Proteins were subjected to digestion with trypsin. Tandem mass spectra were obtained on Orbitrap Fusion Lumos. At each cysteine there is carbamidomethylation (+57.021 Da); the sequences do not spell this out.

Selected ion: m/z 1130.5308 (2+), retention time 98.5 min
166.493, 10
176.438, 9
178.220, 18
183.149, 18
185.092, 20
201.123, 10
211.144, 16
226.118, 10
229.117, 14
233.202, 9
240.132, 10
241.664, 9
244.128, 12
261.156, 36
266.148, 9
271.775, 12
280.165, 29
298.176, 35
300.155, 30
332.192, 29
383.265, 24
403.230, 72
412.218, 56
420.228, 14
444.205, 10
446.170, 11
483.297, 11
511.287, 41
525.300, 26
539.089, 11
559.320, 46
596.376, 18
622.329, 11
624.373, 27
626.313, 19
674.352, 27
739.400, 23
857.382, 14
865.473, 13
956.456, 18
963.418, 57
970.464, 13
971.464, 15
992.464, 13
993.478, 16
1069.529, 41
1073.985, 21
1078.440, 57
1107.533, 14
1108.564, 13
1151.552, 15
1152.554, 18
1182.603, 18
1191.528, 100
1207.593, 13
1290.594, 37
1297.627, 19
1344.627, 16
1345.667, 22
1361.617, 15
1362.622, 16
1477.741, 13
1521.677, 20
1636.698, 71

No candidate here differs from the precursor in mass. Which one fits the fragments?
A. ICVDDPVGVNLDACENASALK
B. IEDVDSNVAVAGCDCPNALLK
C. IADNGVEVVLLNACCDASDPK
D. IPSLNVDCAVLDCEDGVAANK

(D)
Matched b and y fragment ions: 3 for A, 1 for B, 2 for C and 22 for D.

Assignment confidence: 0.99
Annotation: a2 at 183.149, int(PS) at 185.092, int(SL) at 201.123, b2 at 211.144, y2-NH3 at 244.128, y2 at 261.156, b3-H2O at 280.165, b3 at 298.176, y3 at 332.192, y4 at 403.230, int(PSLN) at 412.218, int(VDCA) at 446.170, int(PSLNV) at 511.287, b5 at 525.300, y6 at 559.320, a6 at 596.376, b6 at 624.373, int(PSLNVD) at 626.313, y7 at 674.352, b7 at 739.400, y9 at 963.418, b9 at 970.464, b9 M+1 at 971.464, b10 at 1069.529, y20^2 at 1073.985, y10 at 1078.440, b11 at 1182.603, y11 at 1191.528, y12 at 1290.594, b12 at 1297.627, y13-NH3 at 1344.627, y13 at 1361.617, y13 M+1 at 1362.622, y14 at 1521.677, y15 at 1636.698
Apparently also in the isolation window: DLALSEGDIHTLGCGVAQCLK [z=2] - b2 at 229.117, b3 at 300.155, y3 at 420.228, y9 at 992.464, b11 at 1152.554